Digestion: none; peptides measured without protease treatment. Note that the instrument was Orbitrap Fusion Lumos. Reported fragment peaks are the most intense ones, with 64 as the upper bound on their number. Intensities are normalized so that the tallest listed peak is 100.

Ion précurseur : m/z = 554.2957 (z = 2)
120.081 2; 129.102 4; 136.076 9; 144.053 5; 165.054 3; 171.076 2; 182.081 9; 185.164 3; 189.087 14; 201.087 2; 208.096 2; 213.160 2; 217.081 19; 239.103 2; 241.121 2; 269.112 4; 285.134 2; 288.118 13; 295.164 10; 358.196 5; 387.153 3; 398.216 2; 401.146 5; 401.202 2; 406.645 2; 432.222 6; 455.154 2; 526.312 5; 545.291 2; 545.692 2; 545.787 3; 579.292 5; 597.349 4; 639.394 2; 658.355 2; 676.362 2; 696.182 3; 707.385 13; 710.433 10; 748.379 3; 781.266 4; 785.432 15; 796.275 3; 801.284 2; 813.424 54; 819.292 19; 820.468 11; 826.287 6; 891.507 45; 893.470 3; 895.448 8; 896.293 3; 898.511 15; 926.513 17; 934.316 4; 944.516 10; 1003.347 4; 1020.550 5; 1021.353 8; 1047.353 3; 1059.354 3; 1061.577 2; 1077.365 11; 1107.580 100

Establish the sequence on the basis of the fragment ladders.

Taking the precursor at m/z 554.2957 with its charge of 2+, we get a neutral mass of 1106.577 Da.

y-ion ladder, read starting at the C-terminus, from H2O plus a proton (19.018):
y1 182.081: +163.063 = Y
y2 295.164: +113.083 = L/I
y3 432.222: +137.058 = H
y4 579.292: +147.070 = F
y5 707.385: +128.093 = K
y6 820.468: +113.083 = L/I
y7 891.507: +71.039 = A
y8 1020.550: +129.043 = E
Step from the last y ion to MH+: 87.03 = S

b series (read from the N-terminus; start 1.007, a proton):
b2 217.081: +216.074 = possibly C + L/I, or D + T, or E + S (order not shown)
b3 288.118: +71.037 = A
b4 401.202: +113.084 = L/I
b6 676.362: +275.160 = possibly F + K (order not shown)
b7 813.424: +137.062 = H
b8 926.513: +113.089 = L/I
Last b ion to MH+ minus water: 163.06 = Y

The assignment is SEALKFHLY, and calculation gives its mass as 1106.576 Da. The mass differences alone cannot distinguish L from I.

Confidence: 0.99
Peaks accounted for:
  1107.580 prec
  813.424 b7
  891.507 y7
  217.081 b2
  926.513 b8
  785.432 a7
  898.511 a8
  189.087 a2
  707.385 y5
  288.118 b3
  820.468 y6
  295.164 y2
  182.081 y1
  136.076 imm(Y)
  432.222 y3
  526.312 int(LKFH)
  1020.550 y8
  579.292 y4
  658.355 b6-H2O
  398.216 int(FHL)
  201.087 int(EA)
  120.081 imm(F)
  285.134 int(FH)
  545.291 prec-H2O++
  401.202 b4
  676.362 b6